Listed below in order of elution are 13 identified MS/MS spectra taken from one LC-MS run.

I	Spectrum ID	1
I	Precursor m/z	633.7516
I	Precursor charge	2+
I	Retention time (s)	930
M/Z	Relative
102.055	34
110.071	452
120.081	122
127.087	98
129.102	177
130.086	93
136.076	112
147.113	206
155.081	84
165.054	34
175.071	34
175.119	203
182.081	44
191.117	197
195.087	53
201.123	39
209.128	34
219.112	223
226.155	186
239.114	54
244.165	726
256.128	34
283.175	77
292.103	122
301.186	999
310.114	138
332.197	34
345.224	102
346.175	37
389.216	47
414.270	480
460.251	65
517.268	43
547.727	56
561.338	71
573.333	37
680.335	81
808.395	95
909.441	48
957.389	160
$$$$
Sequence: GDHC[+45.9877]QYNIDR (prob. 90%)
Precursor neutral mass: 1265.489 Da
Fragment matches: {"110.071": "imm. H", "175.119": "y1", "957.389": "y7", "310.114": "b3", "292.103": "b3-18", "136.076": "imm. Y", "808.395": "y6", "680.335": "y5", "547.727": "y8^2+", "517.268": "y4"}

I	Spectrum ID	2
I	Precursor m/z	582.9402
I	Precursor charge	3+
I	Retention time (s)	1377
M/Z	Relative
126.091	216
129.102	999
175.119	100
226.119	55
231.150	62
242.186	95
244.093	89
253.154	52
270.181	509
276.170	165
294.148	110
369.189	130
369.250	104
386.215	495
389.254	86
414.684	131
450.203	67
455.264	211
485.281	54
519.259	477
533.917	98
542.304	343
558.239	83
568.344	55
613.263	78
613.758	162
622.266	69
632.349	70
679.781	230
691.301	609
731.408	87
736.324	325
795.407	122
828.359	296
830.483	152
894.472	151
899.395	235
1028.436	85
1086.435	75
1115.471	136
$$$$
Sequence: FKLDQSEAHC[+45.9877]GVPNR (prob. 90%)
Precursor neutral mass: 1745.799 Da
Fragment matches: {"691.301": "y6", "386.215": "y3", "542.304": "y5", "736.324": "y13^2+", "828.359": "y7", "899.395": "y8", "679.781": "y12^2+", "276.170": "b2", "613.758": "y11-17^2+", "1115.471": "y10", "414.684": "y7^2+", "369.189": "y3-17", "175.119": "y1", "533.917": "y14^3+", "242.186": "KL internal", "244.093": "DQ internal", "389.254": "b3", "1028.436": "y9", "558.239": "y10^2+", "613.263": "y11-18^2+", "622.266": "y11^2+", "450.203": "y8^2+", "485.281": "y4"}

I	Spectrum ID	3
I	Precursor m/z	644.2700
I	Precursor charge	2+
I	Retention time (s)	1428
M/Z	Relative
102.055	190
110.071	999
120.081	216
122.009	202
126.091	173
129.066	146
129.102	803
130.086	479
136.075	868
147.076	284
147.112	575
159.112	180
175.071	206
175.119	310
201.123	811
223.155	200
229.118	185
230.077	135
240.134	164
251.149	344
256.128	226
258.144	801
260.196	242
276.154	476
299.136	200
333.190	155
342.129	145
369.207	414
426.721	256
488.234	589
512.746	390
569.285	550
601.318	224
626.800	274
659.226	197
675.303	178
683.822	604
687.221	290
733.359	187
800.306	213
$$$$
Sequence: C[+45.9877]DDGLHLPDEK (prob. 90%)
Precursor neutral mass: 1286.525 Da
Fragment matches: {"110.071": "imm. H", "129.102": "y1-18", "258.144": "y2-18", "488.234": "y4", "147.112": "y1", "130.086": "y1-17", "276.154": "y2", "687.221": "b6", "601.318": "y5", "800.306": "b7", "122.009": "a1", "659.226": "a6", "102.055": "imm. E", "342.129": "PDE internal"}

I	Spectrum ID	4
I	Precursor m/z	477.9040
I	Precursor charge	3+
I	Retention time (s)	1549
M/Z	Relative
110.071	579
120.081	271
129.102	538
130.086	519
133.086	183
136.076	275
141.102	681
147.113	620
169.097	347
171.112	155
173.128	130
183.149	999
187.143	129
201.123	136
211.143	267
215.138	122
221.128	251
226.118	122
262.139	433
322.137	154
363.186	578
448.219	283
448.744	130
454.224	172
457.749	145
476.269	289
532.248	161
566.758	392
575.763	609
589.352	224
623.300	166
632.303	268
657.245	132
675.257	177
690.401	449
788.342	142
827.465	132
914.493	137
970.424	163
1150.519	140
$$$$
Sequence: APLSC[+45.9877]SHTLITDK (prob. 90%)
Precursor neutral mass: 1430.690 Da
Fragment matches: {"183.149": "PL-28 internal", "141.102": "a2", "147.113": "y1", "575.763": "y10^2+", "110.071": "imm. H", "363.186": "y3", "129.102": "y1-18", "130.086": "y1-17", "690.401": "y6", "262.139": "y2", "566.758": "y10-18^2+", "169.097": "b2", "476.269": "y4", "632.303": "y11^2+", "211.143": "PL internal", "589.352": "y5", "454.224": "y12^3+", "623.300": "y11-18^2+", "532.248": "y9^2+", "457.749": "y8^2+", "1150.519": "y10", "914.493": "y8", "201.123": "LS internal", "827.465": "y7", "173.128": "LS-28 internal", "448.744": "y8-18^2+", "187.143": "TL-28 internal", "215.138": "TL internal"}

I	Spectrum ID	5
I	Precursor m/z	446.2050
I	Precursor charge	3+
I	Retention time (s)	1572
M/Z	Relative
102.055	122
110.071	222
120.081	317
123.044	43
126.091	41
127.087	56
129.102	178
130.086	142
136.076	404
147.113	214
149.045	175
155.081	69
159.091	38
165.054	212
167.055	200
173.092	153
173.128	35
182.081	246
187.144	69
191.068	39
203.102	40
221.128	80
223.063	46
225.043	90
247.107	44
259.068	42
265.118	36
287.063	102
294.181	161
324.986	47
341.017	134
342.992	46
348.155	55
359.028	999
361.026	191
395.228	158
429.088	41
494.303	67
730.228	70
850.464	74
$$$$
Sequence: AEC[+45.9877]HADGLVTFK (prob. 90%)
Precursor neutral mass: 1335.593 Da
Fragment matches: {"120.081": "imm. F", "110.071": "imm. H", "147.113": "y1", "129.102": "y1-18", "294.181": "y2", "395.228": "y3", "173.092": "a2", "130.086": "y1-17", "102.055": "imm. E", "850.464": "y8", "730.228": "b7"}

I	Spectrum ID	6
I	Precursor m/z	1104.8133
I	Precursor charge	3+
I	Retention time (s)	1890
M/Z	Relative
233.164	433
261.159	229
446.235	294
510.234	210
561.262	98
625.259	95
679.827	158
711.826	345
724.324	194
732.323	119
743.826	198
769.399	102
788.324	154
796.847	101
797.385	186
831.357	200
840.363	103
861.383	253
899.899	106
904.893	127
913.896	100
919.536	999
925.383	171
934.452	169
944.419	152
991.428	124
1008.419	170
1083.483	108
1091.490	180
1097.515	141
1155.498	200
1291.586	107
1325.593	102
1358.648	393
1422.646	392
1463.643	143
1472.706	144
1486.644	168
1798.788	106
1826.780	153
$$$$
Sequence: FIVNEGHHYGHGDESFPGLFM(+15.99)HYDTSM(+15.99)R (prob. 85%)
PTMs: oxidation on M21 and oxidation on M27
Precursor neutral mass: 3311.418 Da
Fragment matches: {"233.164": "a2", "1422.646": "y12-64", "711.826": "y12-64^2+", "446.235": "y4-64", "861.383": "y7-64", "261.159": "b2", "510.234": "y4", "831.357": "b15-18^2+", "743.826": "y12^2+", "724.324": "y6-64", "925.383": "y7", "1008.419": "y8-64", "934.452": "b8", "1486.644": "y12", "788.324": "y6", "1826.780": "b16", "1463.643": "b13", "1097.515": "b9", "904.893": "b16-18^2+", "732.323": "b13^2+", "1083.483": "prec-64^3+", "1291.586": "b11", "1798.788": "a16", "840.363": "b15^2+", "1325.593": "y11-64", "796.847": "b14^2+", "913.896": "b16^2+", "561.262": "y5-64", "625.259": "y5"}

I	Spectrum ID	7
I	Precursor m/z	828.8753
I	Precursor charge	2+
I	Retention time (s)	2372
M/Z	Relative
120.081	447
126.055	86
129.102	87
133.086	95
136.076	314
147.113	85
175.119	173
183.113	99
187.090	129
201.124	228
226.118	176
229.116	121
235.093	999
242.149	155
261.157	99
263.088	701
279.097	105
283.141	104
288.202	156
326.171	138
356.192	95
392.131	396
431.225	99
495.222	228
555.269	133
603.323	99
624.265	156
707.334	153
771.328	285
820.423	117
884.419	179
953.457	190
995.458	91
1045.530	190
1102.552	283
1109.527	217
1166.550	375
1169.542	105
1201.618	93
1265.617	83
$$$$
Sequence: C[+45.9877]LEVGPQLFESM[+15.9949]NK (prob. 90%)
Precursor neutral mass: 1655.736 Da
Fragment matches: {"235.093": "a2", "263.088": "b2", "120.081": "imm. F", "392.131": "b3", "1166.550": "y10", "771.328": "y6", "1102.552": "y10-64", "201.124": "EV-28 internal", "495.222": "y4", "1109.527": "y9", "1045.530": "y9-64", "884.419": "y7", "226.118": "PQ internal", "624.265": "y5", "242.149": "QL internal", "707.334": "y6-64", "555.269": "y9^2+", "229.116": "EV internal", "820.423": "y7-64", "283.141": "GPQ internal", "431.225": "y4-64", "261.157": "y2", "1201.618": "y11-64", "995.458": "y8-17", "129.102": "y1-18", "147.113": "y1", "1265.617": "y11"}

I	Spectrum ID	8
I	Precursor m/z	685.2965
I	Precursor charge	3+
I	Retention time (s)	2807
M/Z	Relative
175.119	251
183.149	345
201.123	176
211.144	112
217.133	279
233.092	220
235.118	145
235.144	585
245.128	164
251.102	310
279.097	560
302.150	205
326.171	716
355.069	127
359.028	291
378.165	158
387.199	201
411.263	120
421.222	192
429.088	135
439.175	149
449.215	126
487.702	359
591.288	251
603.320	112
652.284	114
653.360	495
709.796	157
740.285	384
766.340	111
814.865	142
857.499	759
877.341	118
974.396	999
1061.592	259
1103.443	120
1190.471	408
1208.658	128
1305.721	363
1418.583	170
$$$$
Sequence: YDFPLDISEPHC[+45.9877]GFPDR (prob. 90%)
Precursor neutral mass: 2052.868 Da
Fragment matches: {"974.396": "y8", "326.171": "PLD internal", "279.097": "b2", "1190.471": "y10", "740.285": "y6", "487.702": "y8^2+", "183.149": "PL-28 internal", "251.102": "a2", "217.133": "FP-28 internal", "591.288": "y5", "175.119": "y1", "302.150": "GFP internal", "387.199": "y3", "201.123": "IS internal", "1418.583": "y12", "245.128": "FP internal", "709.796": "y12^2+", "439.175": "y7^2+", "235.118": "PH internal", "814.865": "y14^2+", "1103.443": "y9", "877.341": "y7", "652.284": "y11^2+", "211.144": "PL internal", "766.340": "y13^2+"}

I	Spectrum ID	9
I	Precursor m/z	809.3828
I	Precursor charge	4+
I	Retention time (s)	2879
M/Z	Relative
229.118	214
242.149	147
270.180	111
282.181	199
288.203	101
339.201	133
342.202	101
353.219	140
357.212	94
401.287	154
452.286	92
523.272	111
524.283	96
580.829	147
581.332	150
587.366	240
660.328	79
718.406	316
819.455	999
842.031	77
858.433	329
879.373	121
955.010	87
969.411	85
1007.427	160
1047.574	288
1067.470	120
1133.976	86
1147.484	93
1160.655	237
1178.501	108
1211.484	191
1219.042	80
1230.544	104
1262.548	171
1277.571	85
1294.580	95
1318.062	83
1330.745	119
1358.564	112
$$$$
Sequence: AVVSLLQSGIEAEHEVDVFGM[+15.9949]C[+45.9877]PTHTSTSK (prob. 90%)
Precursor neutral mass: 3233.502 Da
Fragment matches: {"858.433": "y8", "1211.484": "y11", "1262.548": "y23^2+", "1007.427": "y9", "339.201": "b4-18", "1358.564": "y12", "523.272": "y5", "270.180": "b3", "1230.544": "y23-64^2+", "357.212": "b4", "1147.484": "y11-64", "452.286": "b5-18", "1133.976": "y20^2+", "969.411": "y17^2+", "1318.062": "y24-17^2+", "1219.042": "y22^2+", "660.328": "y6", "842.031": "y23^3+"}

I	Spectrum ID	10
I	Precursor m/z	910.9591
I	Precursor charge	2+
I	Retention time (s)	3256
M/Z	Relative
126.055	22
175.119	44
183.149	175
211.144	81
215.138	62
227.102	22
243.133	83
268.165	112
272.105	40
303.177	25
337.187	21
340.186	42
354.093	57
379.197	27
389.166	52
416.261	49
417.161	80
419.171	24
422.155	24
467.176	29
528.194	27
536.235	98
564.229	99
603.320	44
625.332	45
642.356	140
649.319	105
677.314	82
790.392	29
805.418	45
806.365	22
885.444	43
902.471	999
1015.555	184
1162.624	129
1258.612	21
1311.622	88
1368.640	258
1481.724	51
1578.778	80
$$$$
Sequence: IEPLGC[+45.9877]FLPYPEIQR (prob. 90%)
Precursor neutral mass: 1819.904 Da
Fragment matches: {"902.471": "y7", "1368.640": "y11", "1015.555": "y8", "183.149": "PL-28 internal", "642.356": "y5", "1162.624": "y9", "268.165": "PLG internal", "564.229": "PLGC[+45.9877]F internal", "1311.622": "y10", "243.133": "b2", "677.314": "PLGC[+45.9877]FL internal", "211.144": "PL internal", "1578.778": "y13", "417.161": "PLGC[+45.9877] internal", "215.138": "a2", "354.093": "GC[+45.9877]F internal", "1481.724": "y12", "416.261": "y3", "625.332": "y5-17", "805.418": "y6", "175.119": "y1", "885.444": "y7-17", "340.186": "b3", "467.176": "LGC[+45.9877]F internal", "303.177": "y2", "227.102": "EP internal"}

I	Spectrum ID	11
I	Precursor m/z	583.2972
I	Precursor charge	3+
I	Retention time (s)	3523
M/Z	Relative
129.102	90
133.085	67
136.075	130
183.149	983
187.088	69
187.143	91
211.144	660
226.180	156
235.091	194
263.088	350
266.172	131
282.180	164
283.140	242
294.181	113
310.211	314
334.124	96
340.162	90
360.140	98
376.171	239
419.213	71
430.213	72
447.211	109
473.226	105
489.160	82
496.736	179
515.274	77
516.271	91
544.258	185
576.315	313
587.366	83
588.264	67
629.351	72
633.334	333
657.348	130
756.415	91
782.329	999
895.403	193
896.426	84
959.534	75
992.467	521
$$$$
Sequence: LC[+45.9877]LAPLVPIC[+45.9877]GPGQFK (prob. 90%)
Precursor neutral mass: 1746.870 Da
Fragment matches: {"782.329": "y7", "183.149": "PL-28 internal", "211.144": "PL internal", "992.467": "y9", "263.088": "b2", "633.334": "y6", "310.211": "PLV internal", "576.315": "y5", "283.140": "PGQ internal", "376.171": "b3", "235.091": "a2", "895.403": "y8", "544.258": "b5", "496.736": "y9^2+", "282.180": "LAP internal", "657.348": "b6", "294.181": "y2", "447.211": "b4", "360.140": "PIC[+45.9877] internal", "334.124": "C[+45.9877]LA internal", "756.415": "b7", "340.162": "GPGQ internal", "129.102": "y1-18", "629.351": "a6", "419.213": "a4"}

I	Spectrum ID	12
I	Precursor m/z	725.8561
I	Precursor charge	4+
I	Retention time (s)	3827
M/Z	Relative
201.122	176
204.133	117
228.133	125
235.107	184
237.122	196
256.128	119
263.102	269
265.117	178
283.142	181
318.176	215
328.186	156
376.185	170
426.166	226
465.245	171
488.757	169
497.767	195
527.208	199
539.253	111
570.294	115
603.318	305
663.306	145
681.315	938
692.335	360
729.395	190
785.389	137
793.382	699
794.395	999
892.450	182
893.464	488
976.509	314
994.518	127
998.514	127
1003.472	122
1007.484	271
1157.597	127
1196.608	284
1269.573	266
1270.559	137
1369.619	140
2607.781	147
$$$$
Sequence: HVEVSELVTYFDLVDFDVTNM(+15.99)LNGK (prob. 99%)
PTMs: oxidation on M21
Precursor neutral mass: 2899.395 Da
Fragment matches: {"794.395": "b7", "681.315": "b6", "793.382": "y7", "893.464": "b8", "692.335": "y6", "976.509": "b9-18", "1007.484": "y9", "263.102": "FD internal", "1269.573": "y11", "426.166": "YFD internal", "318.176": "y3", "527.208": "TYFD internal", "237.122": "TY-28 internal", "497.767": "b9^2+", "235.107": "FD-28 internal", "892.450": "y8", "265.117": "TY internal", "201.122": "VT internal", "465.245": "b4", "376.185": "FDL internal", "488.757": "b9-18^2+", "328.186": "VEV internal", "663.306": "b6-18", "994.518": "b9", "1157.597": "b10", "228.133": "LN internal", "204.133": "y2", "570.294": "b10-18^2+"}

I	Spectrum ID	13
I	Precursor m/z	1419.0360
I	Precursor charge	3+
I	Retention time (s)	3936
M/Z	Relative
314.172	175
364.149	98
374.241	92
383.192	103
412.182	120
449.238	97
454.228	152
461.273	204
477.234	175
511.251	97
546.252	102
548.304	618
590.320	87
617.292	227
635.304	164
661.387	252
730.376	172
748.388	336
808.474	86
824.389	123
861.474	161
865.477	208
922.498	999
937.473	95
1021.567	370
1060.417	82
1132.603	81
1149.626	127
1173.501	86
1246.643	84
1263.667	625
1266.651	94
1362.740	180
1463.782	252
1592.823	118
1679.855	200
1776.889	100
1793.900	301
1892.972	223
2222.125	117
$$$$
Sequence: IEAYLSAISC[+45.9877]PNAEVANQISEIVNSETVNQVGGFISSNLK (prob. 90%)
Precursor neutral mass: 4254.086 Da
Fragment matches: {"922.498": "y9", "1263.667": "y12", "548.304": "y5", "1021.567": "y10", "748.388": "b7", "1793.900": "y17", "661.387": "y6", "1463.782": "y14", "1892.972": "y18", "865.477": "y8", "461.273": "y4", "1679.855": "y16", "1362.740": "y13", "477.234": "b4", "314.172": "b3", "730.376": "b7-18", "861.474": "b8", "1149.626": "y11", "412.182": "PNAE internal", "1592.823": "y15", "2222.125": "y21", "1776.889": "y17-17", "364.149": "EAY internal", "511.251": "PNAEV internal", "449.238": "a4", "374.241": "y3", "590.320": "b5", "1246.643": "y12-17", "1132.603": "y11-17"}

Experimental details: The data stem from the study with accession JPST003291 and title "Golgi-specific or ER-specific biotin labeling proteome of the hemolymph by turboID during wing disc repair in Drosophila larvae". Material from Drosophila melanogaster was analysed. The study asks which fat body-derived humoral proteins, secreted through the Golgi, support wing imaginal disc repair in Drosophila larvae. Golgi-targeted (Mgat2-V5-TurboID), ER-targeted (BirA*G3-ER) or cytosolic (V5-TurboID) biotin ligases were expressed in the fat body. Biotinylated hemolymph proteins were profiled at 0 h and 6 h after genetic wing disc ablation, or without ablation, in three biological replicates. Sample details: material: larval hemolymph; genotype: fat body Mgat2-V5-TurboID (Golgi-targeted); treatment: wing disc ablation. The proteins had been digested by trypsin. Tandem mass spectra were obtained on Q Exactive by means of HCD fragmentation.